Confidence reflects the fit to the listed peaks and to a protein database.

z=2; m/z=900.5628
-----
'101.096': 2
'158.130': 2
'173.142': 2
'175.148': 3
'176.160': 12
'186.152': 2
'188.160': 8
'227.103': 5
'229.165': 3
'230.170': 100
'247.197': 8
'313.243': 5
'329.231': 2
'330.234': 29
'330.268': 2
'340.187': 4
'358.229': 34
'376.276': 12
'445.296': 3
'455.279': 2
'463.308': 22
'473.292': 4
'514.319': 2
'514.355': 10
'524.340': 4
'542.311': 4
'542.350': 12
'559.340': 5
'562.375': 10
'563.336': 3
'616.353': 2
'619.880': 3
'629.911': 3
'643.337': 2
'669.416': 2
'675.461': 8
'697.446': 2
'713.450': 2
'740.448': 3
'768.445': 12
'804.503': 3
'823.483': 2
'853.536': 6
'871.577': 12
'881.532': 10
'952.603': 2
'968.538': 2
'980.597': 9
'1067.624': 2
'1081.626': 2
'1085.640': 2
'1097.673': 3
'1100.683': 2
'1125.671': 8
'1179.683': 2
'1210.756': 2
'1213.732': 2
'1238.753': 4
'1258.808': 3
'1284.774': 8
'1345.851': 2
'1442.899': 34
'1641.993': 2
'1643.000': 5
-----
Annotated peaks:
230.17	tag ion
330.23	a(1)
340.19	internal PEI
358.23	b(1)
376.28	y(1)
445.30	y(2)-H2O
455.28	b(2)
463.31	y(2)
514.32	a(3)
524.34	internal PSK(+229.16)-H2O
542.31	b(3)
542.35	internal PSK(+229.16)
562.38	y(3)
563.34	b(6)++
619.88	b(7)++
629.91	y(7)++
669.42	b(8)++
675.46	y(4)
697.45	internal K(+229.16)PEI
768.45	internal PSK(+229.16)PE
804.50	y(5)
881.53	internal PSK(+229.16)PEI
1097.67	a(6)
1125.67	b(6)
1210.76	a(7)
1238.75	b(7)
1258.81	y(7)
1345.85	y(8)
1442.90	y(9)
Best match: (+229.16)-QPSK(+229.16)PEIVSK(+229.16)
Confidence: very likely, 95%
Could also be: none
Mods: a TMT 6/10/11-plex tag on the N-terminus, a TMT 6/10/11-plex tag on K4 and a TMT 6/10/11-plex tag on K10; Calculated monoisotopic mass: 1799.1125 Da; Bond coverage: 8 of 9; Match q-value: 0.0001; Organism: Homo sapiens; Observed mass: 1799.111 Da; Order not shown by the fragments: K4-P5

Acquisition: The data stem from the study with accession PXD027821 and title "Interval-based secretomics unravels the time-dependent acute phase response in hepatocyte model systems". The sample was obtained from Homo sapiens. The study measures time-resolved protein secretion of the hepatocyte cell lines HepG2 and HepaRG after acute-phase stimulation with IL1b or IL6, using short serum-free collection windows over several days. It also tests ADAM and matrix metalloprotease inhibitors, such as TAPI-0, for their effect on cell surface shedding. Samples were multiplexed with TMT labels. Conditions of this sample: material: secretome (cell culture supernatant). The protease used was trypsin. Instrument for these spectra: Q Exactive.